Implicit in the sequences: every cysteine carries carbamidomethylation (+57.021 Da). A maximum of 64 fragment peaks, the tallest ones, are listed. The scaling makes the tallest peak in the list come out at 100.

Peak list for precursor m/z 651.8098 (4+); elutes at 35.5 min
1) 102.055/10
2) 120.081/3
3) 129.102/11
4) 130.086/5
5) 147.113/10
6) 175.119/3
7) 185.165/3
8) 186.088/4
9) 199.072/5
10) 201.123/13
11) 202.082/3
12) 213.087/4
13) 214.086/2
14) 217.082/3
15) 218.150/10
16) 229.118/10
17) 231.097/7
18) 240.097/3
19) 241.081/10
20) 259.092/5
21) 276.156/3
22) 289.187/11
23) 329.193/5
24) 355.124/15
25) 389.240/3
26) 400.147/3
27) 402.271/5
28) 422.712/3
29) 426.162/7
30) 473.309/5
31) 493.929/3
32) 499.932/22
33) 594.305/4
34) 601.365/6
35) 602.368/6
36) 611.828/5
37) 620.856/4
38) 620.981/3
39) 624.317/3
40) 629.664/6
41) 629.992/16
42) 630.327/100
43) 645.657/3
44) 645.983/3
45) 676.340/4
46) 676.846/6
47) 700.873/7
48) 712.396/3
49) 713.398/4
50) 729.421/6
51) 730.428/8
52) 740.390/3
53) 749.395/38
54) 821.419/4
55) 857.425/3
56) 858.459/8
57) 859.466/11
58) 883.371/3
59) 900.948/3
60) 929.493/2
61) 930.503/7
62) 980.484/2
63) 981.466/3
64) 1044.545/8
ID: VESNSEGTSSEPCADRPNAVKLEK
Match confidence: 90%
Chemical formula: C105H174N32O43S; Calculated mass: 2603.2133 Da; Precursor mass error: -1.2 ppm; Intensity explained: 29%; Backbone bonds with an ion: 9 of 23; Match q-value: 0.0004; Protein's organism: Mus musculus; Neutral mass: 2603.210 Da; Order not shown by the fragments: V1-E2, S3-T8, S10-E11, A14-K21
Fragment assignments:
1) 102.055/10 [E immonium]
2) 120.081/3 [?]
3) 129.102/11 [y1-H2O+]
4) 130.086/5 [y1-NH3+]
5) 147.113/10 [y1+]
6) 175.119/3 [?]
7) 185.165/3 [?]
8) 186.088/4 [?]
9) 199.072/5 [?]
10) 201.123/13 [a2+]
11) 202.082/3 [?]
12) 213.087/4 [?]
13) 214.086/2 [?]
14) 217.082/3 [?]
15) 218.150/10 [?]
16) 229.118/10 [b2+]
17) 231.097/7 [?]
18) 240.097/3 [?]
19) 241.081/10 [?]
20) 259.092/5 [?]
21) 276.156/3 [y2+]
22) 289.187/11 [?]
23) 329.193/5 [?]
24) 355.124/15 [?]
25) 389.240/3 [y3+]
26) 400.147/3 [?]
27) 402.271/5 [?]
28) 422.712/3 [?]
29) 426.162/7 [?]
30) 473.309/5 [?]
31) 493.929/3 [?]
32) 499.932/22 [y13+++]
33) 594.305/4 [?]
34) 601.365/6 [?]
35) 602.368/6 [?]
36) 611.828/5 [?]
37) 620.856/4 [y11++]
38) 620.981/3 [?]
39) 624.317/3 [?]
40) 629.664/6 [?]
41) 629.992/16 [?]
42) 630.327/100 [?]
43) 645.657/3 [?]
44) 645.983/3 [?]
45) 676.340/4 [?]
46) 676.846/6 [?]
47) 700.873/7 [y12++]
48) 712.396/3 [?]
49) 713.398/4 [?]
50) 729.421/6 [?]
51) 730.428/8 [?]
52) 740.390/3 [y13-H2O++]
53) 749.395/38 [y13++]
54) 821.419/4 [?]
55) 857.425/3 [y15++]
56) 858.459/8 [?]
57) 859.466/11 [?]
58) 883.371/3 [?]
59) 900.948/3 [y16++]
60) 929.493/2 [?]
61) 930.503/7 [?]
62) 980.484/2 [?]
63) 981.466/3 [?]
64) 1044.545/8 [?]

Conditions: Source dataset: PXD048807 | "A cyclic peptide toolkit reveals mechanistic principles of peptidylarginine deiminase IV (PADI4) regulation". Sample: Mus musculus. Recorded for this sample: strain: E14 mouse embryonic stem cells; material: cell lysate; genotype: stable expression of human PADI4; extract: cyclic peptide pull-down. Cleaved with trypsin. MS/MS on Q Exactive, fragmentation by HCD.